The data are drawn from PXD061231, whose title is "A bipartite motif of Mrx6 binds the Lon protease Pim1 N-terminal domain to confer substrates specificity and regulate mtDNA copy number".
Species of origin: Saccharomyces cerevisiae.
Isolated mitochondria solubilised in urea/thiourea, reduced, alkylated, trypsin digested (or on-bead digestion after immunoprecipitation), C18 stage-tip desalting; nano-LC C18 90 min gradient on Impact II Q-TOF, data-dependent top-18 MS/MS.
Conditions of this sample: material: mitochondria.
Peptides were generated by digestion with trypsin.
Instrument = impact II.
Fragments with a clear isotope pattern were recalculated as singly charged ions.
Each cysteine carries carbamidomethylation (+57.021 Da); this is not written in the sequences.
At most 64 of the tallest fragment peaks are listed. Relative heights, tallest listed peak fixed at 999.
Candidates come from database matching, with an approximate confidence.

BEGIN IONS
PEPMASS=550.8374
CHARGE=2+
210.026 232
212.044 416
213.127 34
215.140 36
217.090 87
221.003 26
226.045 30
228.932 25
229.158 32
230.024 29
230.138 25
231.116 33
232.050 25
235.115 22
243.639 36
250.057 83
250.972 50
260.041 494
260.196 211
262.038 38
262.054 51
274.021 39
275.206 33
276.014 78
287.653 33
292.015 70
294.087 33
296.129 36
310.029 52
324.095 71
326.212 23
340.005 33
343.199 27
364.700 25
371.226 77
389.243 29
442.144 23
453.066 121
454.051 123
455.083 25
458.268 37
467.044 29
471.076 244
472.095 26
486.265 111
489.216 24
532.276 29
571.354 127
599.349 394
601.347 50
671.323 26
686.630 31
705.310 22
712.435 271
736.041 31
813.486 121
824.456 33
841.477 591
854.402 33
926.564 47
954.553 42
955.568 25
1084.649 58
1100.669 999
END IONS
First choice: EIKIDNKLK
Confidence in the match: medium
Explained peaks:
m/z 215.14: a2
m/z 260.20: y2
m/z 371.23: b3
m/z 599.35: b5
m/z 712.44: y6-H2O
m/z 813.49: a7
m/z 824.46: b7-NH3
m/z 841.48: b7
m/z 926.56: a8
m/z 954.55: b8
m/z 1100.67: precursor